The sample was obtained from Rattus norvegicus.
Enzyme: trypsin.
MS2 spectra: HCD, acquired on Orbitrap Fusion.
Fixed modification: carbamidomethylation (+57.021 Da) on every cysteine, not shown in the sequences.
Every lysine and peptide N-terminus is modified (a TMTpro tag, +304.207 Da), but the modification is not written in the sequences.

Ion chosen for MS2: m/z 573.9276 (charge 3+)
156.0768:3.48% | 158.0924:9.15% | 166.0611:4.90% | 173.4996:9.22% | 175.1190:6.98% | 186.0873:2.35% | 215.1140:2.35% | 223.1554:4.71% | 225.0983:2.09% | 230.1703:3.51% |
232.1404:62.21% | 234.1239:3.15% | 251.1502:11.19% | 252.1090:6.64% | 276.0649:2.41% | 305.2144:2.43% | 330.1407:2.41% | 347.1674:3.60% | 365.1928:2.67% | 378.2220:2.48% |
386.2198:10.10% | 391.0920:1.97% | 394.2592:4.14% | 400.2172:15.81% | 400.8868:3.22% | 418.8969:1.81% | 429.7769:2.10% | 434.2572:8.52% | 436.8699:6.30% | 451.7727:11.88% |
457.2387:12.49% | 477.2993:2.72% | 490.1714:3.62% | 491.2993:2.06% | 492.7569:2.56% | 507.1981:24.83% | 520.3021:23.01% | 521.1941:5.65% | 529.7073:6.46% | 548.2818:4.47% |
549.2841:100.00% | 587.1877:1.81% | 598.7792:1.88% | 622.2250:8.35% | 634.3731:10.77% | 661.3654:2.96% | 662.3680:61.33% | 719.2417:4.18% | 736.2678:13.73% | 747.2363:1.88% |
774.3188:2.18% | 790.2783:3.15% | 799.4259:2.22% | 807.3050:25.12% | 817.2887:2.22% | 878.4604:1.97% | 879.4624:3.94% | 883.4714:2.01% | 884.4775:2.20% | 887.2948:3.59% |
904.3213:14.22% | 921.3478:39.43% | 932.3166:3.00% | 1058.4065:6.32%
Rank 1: EDLHNANDCDGR
Assignment confidence: 99%
Alternative assignments: none close
Elemental formula: C61[13C]7H107N21[15N]2O27S
Explained intensity: 79%
Cleavages seen: 11 of 11
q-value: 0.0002
From protein: SRSF protein kinase 1 (Srpk1, A0A9K3Y6Q8)
Order not shown by the fragments: none
Interpreted peaks: b(2) (549.2841); y(2) (232.1404); b(3) (662.3680); y(8) (921.3478); y(7) (807.3050); y(4) (507.1981); b(4)^2 (400.2172); y(8)-NH3 (904.3213); y(6) (736.2678); b(5)^2 (457.2387); internal LH (251.1502); a(3) (634.3731); y(1)-NH3 (158.0924); b(1) (434.2572); y(5) (622.2250); y(1) (175.1190); internal HN (252.1090); y(9)^2 (529.7073); y(9) (1058.4065); y(9)-NH3^2 (521.1941); internal LH-CO (223.1554); y(6)-NH3 (719.2417); y(4)-NH3 (490.1714); y(3) (347.1674); y(7)-NH3 (790.2783); internal LHN (365.1928); b(6)^2 (492.7569); tag ion (305.2144); internal DC (276.0649); y(3)-NH3 (330.1407); internal NA (186.0873); y(2)-NH3 (215.1140); b(4) (799.4259); internal DCD (391.0920); b(8)-NH3^2 (598.7792)